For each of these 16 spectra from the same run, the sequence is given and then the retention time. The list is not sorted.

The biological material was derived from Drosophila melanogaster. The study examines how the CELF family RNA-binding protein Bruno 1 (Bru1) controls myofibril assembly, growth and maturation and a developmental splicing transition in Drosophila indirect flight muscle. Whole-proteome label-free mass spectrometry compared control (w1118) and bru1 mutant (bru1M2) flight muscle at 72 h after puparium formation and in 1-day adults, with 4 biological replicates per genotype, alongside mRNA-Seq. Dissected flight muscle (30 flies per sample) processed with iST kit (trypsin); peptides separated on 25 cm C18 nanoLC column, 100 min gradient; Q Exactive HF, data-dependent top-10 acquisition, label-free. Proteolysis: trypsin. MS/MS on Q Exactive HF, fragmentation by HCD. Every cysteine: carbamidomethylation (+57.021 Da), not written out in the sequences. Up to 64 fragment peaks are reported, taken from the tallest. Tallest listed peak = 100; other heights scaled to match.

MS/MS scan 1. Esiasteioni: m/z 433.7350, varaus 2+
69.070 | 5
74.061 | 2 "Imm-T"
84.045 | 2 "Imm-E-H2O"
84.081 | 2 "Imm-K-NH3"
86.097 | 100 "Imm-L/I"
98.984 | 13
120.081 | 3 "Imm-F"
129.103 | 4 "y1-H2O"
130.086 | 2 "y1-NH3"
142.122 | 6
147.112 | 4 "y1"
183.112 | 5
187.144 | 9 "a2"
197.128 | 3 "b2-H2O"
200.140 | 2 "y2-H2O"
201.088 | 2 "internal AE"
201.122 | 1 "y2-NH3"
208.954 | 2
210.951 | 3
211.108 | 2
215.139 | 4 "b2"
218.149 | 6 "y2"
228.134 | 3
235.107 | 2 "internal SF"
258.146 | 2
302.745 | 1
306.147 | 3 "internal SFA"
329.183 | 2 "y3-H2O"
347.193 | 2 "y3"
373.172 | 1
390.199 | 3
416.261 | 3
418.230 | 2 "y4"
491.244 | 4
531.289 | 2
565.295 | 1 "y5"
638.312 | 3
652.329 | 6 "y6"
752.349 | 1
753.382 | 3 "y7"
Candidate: ITSFAEAK
Reliability: 99%
RT: 32.7 min

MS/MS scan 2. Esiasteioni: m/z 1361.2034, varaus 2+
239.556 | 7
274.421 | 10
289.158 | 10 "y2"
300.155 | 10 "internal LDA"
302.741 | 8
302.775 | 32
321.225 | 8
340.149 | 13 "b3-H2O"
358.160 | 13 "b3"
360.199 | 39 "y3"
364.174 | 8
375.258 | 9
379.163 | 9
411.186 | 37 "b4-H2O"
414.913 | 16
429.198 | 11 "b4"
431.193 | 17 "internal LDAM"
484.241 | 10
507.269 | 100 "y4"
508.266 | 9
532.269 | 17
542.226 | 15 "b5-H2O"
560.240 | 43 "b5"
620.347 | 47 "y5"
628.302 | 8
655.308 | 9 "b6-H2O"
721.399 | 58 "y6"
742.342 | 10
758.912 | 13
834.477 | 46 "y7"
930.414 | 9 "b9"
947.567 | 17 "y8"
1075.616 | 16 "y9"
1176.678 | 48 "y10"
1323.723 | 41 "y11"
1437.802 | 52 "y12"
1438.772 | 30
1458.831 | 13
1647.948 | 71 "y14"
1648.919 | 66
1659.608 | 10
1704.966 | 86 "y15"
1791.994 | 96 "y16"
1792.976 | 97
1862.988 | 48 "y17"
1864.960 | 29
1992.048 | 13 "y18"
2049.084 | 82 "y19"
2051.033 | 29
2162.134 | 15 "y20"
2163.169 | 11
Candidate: ELDAMLGEASGPINFTQLLTLFANR
Reliability: 99%
RT: 97.5 min

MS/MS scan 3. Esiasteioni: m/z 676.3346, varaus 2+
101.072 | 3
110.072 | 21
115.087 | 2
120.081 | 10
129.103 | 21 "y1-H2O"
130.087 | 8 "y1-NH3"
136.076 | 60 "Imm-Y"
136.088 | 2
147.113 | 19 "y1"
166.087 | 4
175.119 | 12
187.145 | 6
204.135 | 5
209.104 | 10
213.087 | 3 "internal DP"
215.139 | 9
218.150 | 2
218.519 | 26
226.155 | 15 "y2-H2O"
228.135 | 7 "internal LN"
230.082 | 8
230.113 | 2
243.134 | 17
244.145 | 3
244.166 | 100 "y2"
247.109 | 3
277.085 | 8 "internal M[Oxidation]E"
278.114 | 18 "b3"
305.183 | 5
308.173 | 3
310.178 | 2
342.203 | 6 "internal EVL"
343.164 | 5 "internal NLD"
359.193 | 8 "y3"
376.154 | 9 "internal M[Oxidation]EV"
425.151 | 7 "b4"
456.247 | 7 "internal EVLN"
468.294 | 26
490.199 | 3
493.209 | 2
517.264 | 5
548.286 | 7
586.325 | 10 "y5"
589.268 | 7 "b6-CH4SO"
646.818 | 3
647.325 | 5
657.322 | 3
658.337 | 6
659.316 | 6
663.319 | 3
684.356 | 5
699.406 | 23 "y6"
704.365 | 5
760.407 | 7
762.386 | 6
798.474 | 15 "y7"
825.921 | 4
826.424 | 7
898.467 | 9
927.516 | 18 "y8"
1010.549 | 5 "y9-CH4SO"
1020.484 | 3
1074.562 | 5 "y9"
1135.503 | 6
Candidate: GGYM[Oxidation]EVLNLDPK
Reliability: 99%
RT: 52.9 min

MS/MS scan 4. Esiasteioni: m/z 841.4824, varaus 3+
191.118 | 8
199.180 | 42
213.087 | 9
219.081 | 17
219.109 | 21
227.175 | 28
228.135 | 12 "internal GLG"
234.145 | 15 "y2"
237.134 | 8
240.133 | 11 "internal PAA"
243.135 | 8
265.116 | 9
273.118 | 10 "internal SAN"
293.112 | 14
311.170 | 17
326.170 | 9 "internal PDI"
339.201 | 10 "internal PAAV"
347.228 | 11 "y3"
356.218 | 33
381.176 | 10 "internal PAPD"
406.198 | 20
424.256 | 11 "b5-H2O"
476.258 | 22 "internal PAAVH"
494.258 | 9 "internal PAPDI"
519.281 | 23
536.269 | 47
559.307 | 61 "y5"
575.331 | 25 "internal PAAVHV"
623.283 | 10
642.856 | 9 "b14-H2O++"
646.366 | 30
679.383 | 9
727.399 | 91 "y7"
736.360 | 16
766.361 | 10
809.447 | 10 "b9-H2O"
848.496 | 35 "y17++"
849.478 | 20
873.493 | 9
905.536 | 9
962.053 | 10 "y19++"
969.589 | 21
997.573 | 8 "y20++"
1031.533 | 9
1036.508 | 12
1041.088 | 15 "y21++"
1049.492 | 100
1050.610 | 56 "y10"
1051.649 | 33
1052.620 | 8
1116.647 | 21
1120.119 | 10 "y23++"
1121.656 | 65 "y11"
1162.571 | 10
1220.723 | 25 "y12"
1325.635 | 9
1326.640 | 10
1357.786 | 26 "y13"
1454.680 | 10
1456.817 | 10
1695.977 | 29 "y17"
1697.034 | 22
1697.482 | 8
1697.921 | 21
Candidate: LGLGTSANIPAAVHVAPLLPAPDISK
Reliability: 99%
RT: 67.1 min

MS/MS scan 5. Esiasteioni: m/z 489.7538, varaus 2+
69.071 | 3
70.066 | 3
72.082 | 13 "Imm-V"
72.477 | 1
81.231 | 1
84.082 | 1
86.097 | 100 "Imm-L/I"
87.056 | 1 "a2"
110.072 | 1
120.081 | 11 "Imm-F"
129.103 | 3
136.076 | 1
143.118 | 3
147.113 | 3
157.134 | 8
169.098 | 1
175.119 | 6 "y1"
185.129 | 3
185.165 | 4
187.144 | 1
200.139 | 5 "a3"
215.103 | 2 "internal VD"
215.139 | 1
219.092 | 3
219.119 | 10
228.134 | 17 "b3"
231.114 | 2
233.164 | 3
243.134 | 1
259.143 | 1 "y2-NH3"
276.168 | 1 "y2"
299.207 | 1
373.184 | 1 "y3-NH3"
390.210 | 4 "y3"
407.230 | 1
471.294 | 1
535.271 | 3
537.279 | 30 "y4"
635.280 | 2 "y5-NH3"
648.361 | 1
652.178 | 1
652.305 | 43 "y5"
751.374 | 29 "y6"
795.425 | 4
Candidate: GGIVDFNTR
Reliability: 99%
RT: 44.7 min

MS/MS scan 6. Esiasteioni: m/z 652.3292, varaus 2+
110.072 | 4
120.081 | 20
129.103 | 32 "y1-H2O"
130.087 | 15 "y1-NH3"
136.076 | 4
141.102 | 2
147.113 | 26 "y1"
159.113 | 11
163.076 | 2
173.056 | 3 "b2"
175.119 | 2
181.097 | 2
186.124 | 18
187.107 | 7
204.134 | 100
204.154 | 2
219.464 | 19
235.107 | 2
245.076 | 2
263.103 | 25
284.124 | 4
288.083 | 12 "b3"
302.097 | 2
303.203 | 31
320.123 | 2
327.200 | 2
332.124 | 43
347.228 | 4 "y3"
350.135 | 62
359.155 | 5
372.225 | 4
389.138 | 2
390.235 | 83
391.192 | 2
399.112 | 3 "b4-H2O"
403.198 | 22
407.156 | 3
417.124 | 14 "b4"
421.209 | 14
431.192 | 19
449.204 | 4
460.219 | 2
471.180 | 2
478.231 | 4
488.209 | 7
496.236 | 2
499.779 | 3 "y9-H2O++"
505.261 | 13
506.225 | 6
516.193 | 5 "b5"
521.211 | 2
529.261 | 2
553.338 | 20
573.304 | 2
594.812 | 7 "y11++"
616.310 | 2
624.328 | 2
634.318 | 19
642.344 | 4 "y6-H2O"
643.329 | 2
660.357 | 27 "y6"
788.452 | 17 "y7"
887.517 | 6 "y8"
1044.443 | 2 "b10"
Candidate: DGDEVKPSESIK
Reliability: 90%
RT: 31.4 min

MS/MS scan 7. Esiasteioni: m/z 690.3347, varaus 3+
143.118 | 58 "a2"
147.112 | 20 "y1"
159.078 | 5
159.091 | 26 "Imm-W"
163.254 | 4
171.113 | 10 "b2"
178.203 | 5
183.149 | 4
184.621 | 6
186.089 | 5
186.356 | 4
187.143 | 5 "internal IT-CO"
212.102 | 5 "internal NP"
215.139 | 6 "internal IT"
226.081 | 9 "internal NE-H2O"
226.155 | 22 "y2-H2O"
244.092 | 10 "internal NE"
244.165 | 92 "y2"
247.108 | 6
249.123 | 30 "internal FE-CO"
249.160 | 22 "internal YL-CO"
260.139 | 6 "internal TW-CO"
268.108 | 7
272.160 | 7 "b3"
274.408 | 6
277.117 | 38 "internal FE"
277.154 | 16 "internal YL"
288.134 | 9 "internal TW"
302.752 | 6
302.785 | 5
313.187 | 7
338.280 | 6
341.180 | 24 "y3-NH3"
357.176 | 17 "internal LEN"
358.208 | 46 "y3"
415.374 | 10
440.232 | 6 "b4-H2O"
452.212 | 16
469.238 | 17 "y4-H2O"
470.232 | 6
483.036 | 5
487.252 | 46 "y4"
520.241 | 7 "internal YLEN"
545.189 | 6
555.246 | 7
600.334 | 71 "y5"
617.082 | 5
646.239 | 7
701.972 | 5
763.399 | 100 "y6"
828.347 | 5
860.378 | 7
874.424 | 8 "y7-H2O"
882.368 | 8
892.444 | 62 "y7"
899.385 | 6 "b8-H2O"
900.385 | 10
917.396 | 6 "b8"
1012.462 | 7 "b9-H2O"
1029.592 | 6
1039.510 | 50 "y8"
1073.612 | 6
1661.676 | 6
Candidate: GITWNEDTLFEYLENPK
Reliability: 99%
RT: 78.2 min

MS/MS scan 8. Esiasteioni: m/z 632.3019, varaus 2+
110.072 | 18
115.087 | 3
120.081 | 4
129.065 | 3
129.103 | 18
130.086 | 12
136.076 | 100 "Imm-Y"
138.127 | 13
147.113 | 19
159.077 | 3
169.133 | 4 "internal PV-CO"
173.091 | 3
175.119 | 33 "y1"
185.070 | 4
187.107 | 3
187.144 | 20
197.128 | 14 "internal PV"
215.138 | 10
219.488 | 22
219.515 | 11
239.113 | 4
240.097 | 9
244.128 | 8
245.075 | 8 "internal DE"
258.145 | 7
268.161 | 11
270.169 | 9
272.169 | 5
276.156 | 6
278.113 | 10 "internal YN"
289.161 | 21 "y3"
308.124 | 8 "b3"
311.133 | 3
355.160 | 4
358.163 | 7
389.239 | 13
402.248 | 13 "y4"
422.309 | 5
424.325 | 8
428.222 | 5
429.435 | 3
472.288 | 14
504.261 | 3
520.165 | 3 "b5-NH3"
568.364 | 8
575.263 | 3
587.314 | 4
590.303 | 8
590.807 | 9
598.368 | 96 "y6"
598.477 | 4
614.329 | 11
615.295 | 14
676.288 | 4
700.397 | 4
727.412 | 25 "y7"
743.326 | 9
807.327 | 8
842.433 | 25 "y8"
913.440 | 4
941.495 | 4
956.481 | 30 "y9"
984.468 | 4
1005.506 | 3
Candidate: SGYNDEPVLGGR
Reliability: 99%
RT: 41.4 min

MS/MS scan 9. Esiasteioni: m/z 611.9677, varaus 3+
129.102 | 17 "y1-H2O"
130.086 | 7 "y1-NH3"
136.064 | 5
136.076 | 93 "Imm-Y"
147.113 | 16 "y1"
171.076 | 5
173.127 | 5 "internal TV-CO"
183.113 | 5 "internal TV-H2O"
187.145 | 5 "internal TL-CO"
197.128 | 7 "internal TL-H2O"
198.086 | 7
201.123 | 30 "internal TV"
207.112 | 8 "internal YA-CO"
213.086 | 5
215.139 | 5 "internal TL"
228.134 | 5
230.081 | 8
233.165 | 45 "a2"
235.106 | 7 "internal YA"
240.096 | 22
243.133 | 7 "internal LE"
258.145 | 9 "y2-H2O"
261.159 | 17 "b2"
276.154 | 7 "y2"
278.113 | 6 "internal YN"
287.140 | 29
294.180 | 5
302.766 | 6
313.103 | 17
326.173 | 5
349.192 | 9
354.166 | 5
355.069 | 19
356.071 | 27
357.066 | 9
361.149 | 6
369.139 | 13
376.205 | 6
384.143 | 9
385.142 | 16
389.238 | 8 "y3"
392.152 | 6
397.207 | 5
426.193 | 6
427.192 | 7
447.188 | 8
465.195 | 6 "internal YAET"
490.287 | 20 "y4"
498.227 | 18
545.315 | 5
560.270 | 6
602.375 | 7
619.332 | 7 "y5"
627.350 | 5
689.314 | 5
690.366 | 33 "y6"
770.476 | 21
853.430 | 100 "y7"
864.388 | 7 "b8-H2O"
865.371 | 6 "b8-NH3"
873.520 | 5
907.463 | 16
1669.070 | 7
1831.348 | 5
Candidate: LFEGGYNTVYAETLEK
Reliability: 99%
RT: 59.4 min

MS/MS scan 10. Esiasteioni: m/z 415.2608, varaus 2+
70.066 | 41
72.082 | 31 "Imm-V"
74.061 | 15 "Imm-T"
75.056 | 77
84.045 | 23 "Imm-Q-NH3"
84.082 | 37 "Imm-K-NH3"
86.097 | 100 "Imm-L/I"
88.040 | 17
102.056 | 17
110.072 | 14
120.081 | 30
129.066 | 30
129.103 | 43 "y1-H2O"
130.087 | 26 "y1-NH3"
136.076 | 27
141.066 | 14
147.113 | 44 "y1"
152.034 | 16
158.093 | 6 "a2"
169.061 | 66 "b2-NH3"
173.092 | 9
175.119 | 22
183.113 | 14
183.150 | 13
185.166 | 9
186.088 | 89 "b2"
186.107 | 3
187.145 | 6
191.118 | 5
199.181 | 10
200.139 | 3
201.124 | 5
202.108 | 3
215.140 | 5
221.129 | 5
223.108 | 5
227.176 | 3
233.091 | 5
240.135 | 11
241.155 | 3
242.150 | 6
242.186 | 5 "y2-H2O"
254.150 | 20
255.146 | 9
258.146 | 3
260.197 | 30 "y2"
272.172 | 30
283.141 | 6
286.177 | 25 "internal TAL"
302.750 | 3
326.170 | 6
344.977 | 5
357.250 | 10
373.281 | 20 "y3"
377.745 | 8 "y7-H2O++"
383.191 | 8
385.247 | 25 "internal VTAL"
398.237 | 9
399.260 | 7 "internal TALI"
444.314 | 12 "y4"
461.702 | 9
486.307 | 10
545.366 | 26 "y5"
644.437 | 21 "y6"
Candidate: GQVTALIK
Reliability: 99%
RT: 38.9 min

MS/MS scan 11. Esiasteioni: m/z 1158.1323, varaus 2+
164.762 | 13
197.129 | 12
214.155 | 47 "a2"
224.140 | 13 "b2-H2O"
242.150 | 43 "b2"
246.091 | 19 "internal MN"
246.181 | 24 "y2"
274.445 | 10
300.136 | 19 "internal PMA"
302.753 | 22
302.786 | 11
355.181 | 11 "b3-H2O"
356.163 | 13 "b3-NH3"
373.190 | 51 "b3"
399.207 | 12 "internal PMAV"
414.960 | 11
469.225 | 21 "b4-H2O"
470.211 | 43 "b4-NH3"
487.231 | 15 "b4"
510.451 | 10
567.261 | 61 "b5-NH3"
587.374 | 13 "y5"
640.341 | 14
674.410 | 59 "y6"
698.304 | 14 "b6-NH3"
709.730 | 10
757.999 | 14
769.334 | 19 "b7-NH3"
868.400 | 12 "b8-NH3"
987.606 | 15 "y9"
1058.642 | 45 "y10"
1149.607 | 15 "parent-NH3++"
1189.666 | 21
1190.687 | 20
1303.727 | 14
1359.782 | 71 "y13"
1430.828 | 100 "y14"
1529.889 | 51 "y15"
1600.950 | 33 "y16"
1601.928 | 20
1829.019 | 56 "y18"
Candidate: QLMNPMAVAGLMATLVSLLDVK
Reliability: 99%
RT: 106.1 min

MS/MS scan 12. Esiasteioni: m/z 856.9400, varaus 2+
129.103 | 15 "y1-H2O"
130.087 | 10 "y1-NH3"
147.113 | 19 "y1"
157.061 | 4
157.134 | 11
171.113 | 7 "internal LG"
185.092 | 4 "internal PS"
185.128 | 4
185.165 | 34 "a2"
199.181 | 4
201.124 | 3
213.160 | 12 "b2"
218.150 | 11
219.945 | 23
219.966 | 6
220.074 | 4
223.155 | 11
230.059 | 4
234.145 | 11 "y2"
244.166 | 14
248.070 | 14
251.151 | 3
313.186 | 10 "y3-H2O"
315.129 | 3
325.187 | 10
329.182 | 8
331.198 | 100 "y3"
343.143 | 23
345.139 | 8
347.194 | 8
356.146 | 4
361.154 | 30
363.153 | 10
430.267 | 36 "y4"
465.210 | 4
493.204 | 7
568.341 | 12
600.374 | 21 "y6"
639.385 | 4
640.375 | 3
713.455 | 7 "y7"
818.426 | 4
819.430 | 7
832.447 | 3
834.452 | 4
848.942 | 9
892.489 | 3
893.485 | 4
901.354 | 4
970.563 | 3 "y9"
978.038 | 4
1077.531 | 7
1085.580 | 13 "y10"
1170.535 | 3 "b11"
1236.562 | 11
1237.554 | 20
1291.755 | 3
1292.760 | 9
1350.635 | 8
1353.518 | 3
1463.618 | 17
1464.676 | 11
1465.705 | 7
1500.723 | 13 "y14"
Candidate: VLGDNEDEQIGIVPSK
Reliability: 99%
RT: 51.1 min

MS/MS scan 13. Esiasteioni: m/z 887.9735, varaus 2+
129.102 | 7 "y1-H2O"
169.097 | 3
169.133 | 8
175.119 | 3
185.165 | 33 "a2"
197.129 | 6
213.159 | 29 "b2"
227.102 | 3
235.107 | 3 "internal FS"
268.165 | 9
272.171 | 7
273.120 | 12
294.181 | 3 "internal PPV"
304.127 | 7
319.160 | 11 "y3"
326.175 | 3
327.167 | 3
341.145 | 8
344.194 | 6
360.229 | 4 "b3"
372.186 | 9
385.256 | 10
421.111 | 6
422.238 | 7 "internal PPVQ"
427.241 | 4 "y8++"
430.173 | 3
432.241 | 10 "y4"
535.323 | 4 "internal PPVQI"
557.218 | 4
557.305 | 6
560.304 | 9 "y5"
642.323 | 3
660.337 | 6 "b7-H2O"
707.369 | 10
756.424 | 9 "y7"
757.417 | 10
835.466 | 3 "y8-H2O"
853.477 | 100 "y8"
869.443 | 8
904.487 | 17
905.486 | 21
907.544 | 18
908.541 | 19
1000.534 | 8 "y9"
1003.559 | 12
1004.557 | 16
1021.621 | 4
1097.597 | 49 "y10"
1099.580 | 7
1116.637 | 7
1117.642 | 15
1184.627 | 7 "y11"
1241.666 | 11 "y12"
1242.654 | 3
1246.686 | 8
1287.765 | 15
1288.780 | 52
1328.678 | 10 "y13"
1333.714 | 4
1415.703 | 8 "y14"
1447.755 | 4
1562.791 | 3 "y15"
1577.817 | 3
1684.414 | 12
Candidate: VIFSSGSPFPPVQIGDK
Reliability: 99%
Apparently also in the isolation window: VPENSELVFTVGDIPR (2+, m/z 886.46): 175.12 -> y1; 197.13 -> b2; 272.17 -> y2; 385.26 -> y3; 557.31 -> y5; 757.42 -> y7; 904.49 -> y8; 1003.56 -> y9; 1116.64 -> y10
RT: 63.7 min

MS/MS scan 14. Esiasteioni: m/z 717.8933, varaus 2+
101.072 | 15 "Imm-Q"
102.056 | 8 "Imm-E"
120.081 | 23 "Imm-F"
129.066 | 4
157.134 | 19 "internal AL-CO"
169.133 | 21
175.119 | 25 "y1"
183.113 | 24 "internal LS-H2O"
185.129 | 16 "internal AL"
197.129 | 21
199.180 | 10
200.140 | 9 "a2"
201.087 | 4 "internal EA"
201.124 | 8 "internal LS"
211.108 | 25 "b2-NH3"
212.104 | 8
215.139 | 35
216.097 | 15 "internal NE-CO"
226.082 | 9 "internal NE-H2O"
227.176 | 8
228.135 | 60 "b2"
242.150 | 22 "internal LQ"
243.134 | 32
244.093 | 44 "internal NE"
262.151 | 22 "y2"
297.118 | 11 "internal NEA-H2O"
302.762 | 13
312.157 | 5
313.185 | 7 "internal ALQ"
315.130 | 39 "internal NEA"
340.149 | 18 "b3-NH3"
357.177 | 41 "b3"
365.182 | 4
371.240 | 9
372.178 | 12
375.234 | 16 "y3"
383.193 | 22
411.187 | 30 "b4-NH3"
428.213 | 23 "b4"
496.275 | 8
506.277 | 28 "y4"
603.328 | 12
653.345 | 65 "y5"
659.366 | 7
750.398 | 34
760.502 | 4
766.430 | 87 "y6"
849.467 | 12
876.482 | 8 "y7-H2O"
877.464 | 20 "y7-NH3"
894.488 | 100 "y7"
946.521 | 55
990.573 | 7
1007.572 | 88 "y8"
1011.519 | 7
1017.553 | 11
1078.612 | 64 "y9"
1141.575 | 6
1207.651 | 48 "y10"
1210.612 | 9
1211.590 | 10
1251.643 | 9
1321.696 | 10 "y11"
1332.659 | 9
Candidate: LNEALQLFMLSR
Reliability: 99%
RT: 70.0 min

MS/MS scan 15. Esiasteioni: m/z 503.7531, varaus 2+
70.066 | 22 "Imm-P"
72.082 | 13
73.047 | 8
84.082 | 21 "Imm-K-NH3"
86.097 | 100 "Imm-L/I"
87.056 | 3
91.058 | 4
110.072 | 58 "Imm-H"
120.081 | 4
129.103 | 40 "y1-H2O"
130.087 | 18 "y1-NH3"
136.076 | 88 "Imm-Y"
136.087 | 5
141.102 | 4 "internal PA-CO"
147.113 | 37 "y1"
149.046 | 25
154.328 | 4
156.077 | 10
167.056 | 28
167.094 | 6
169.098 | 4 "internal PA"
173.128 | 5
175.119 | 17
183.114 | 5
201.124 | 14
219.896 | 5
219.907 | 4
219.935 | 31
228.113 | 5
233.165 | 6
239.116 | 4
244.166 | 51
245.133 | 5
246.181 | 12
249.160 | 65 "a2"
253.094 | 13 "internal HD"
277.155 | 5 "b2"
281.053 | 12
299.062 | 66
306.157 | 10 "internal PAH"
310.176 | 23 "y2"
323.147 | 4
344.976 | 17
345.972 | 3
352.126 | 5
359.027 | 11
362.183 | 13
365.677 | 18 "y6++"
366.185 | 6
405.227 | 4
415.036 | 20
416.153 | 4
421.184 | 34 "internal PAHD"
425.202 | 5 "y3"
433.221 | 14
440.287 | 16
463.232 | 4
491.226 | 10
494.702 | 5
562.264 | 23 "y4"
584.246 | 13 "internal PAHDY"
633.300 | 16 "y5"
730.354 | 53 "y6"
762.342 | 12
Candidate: IYPAHDYK
Reliability: 99%
RT: 28.1 min

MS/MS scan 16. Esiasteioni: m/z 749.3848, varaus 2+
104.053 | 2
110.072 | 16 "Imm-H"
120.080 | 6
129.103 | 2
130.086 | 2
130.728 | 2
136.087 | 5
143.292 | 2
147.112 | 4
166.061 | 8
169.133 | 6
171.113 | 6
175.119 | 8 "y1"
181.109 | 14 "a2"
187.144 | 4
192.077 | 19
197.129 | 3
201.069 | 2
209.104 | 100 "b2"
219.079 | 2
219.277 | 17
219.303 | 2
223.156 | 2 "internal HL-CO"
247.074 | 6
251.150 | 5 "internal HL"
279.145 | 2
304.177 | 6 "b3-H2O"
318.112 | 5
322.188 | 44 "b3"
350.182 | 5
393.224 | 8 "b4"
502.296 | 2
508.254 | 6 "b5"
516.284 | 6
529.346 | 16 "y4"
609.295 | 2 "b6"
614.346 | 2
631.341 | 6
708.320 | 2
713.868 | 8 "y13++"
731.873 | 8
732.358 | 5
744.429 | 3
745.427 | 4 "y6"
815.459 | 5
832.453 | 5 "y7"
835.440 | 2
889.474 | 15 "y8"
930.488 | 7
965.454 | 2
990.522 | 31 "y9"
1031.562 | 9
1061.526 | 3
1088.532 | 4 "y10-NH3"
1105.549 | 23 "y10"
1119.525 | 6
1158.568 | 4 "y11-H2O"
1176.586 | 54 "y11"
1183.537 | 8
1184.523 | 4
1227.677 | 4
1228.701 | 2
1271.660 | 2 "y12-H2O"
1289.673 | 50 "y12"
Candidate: AHLADTGSTDLLQR
Reliability: 99%
RT: 42.5 min